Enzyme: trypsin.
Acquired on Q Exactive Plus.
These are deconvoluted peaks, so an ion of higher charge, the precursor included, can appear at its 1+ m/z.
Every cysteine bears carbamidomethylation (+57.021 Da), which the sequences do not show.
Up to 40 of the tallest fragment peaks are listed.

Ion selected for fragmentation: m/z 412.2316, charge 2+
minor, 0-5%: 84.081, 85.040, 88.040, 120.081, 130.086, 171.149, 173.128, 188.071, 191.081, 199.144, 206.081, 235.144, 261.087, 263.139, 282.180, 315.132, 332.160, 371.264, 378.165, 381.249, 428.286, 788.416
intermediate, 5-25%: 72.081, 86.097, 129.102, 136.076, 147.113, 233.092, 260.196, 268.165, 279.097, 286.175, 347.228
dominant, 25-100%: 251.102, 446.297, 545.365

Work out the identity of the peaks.
147.113 -> y1 +K | 260.196 -> y2 +I | 347.228 -> y3 +S | 446.297 -> y4 +V | 545.365 -> y5 +V | 279.097 -> b2 +DY | 378.165 -> b3 +V | 129.102 -> y1-H2O | 130.086 -> y1-NH3 | 428.286 -> y4-H2O | 261.087 -> b2-H2O | 88.040 -> a1 | 251.102 -> a2 | 171.149 -> internal VV-CO | 199.144 -> internal VV | 235.144 -> internal YV-CO | 263.139 -> internal YV | 268.165 -> internal VVS-H2O | 286.175 -> internal VVS | 72.081 -> Imm-V | 84.081 -> Imm-K-NH3 | 86.097 -> Imm-L/I | 136.076 -> Imm-Y

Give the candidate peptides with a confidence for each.
DYVVSIK (99%)

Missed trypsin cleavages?
No.